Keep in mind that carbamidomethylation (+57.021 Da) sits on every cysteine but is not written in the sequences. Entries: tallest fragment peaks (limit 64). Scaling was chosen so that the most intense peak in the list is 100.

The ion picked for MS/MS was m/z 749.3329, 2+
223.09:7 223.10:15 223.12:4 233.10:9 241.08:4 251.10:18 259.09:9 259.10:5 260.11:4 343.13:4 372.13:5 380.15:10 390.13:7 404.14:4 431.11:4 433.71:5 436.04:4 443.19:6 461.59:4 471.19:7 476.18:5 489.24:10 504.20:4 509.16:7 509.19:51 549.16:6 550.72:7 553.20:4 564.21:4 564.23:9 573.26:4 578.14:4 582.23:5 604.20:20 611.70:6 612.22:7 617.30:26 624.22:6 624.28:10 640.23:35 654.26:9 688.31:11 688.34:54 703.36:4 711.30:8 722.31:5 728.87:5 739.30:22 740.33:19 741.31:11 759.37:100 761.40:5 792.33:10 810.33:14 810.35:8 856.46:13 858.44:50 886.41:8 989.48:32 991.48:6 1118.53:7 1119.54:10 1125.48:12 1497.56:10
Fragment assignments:
ion	m/z
a_2	223.10
b_2-H2O	233.10
b_2	251.10
b_3	380.15
AQEN internal	443.19
y_4	489.24
b_4	509.19
YEEM internal	553.20
y_5	617.30
y_11²⁺	624.28
b_5	640.23
y_6	688.34
a_6	711.30
b_6	739.30
parent-H2O²⁺	740.33
y_7	759.37
b_7-H2O	792.33
b_7	810.33
y_8	858.44
y_9	989.48
y_10	1118.53
y_10 13C	1119.54
Match: SYEEMVAAQENAR, probability 99%
Modifications: none
Calculated monoisotopic mass: 1496.6566 Da
Matched intensity: 65%
Bond coverage: 8 of 12
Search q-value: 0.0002
Organism: Caulobacter vibrioides
Precursor neutral mass: 1496.651 Da
Cleavage: one end was not made by the enzyme
Residues the ladder does not order: S1-Y2, E10-R13

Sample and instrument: This sample is of Caulobacter vibrioides NA1000 origin. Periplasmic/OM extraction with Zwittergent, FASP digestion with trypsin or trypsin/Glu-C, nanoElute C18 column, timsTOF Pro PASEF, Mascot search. Proteins were digested with trypsin. Instrument for these spectra: timsTOF Pro.